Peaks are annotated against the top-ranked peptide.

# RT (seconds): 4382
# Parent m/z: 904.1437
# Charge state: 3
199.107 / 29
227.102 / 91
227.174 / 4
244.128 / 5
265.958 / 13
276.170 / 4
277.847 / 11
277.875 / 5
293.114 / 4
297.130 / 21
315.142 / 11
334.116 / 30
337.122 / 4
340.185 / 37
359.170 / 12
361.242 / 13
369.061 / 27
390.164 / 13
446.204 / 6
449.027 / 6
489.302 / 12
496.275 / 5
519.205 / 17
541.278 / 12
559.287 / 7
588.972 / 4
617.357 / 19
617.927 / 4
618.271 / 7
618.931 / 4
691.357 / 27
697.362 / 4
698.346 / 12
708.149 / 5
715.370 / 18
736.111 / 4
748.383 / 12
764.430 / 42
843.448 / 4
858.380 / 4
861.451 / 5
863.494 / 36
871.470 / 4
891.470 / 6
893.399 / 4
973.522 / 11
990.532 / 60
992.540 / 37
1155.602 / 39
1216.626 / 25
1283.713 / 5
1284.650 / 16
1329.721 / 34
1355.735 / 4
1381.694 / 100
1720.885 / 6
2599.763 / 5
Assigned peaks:
| m/z | ion |
|---|---|
| 361.24 | y3 |
| 489.30 | y4 |
| 617.36 | y5 |
| 764.43 | y6 |
| 863.49 | y7 |
| 992.54 | y8 |
| 1155.60 | y9 |
| 1284.65 | y10 |
| 1381.69 | y11 |
| 691.36 | y11(2+) |
| 1720.89 | y14 |
| 276.17 | b2 |
| 891.47 | b8 |
| 990.53 | b9 |
| 1216.63 | b11 |
| 1329.72 | b12 |
| 973.52 | b9-NH3 |
| 199.11 | internal PE-CO |
| 227.10 | internal PE |
| 293.11 | internal EY |
| 340.19 | internal PEL |
| 359.17 | internal PFN |
| 390.16 | internal PEY |
| 446.20 | internal PFNS |
| 519.21 | internal PEYE |
| 559.29 | internal PFNSI |
Candidate peptides:
1. FKPFNSIGVPELPEYEVFQQTLK (confidence 99%)
PTMs: none
Molecular formula: C129H192N28O36
Precursor mass error: +1.4 ppm
Protein: N-alpha-acetyltransferase 35, NatC auxiliary subunit (MAK10, Q02197)
Protein positions: 587-609
Taxon: Saccharomyces cerevisiae
Observed mass: 2709.409 Da

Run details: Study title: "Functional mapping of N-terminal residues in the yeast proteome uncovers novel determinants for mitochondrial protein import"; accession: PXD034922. In terms of species, the sample is from Saccharomyces cerevisiae. Experimental condition: strain: BY4741; material: cells; genotype: MAK3-protein A tagged; treatment: bait Mak3p (NatC); extract: IgG affinity purification of translating ribosomes (sel-TRAP). Enzymatic digestion was performed using trypsin. Acquired on Q Exactive with HCD.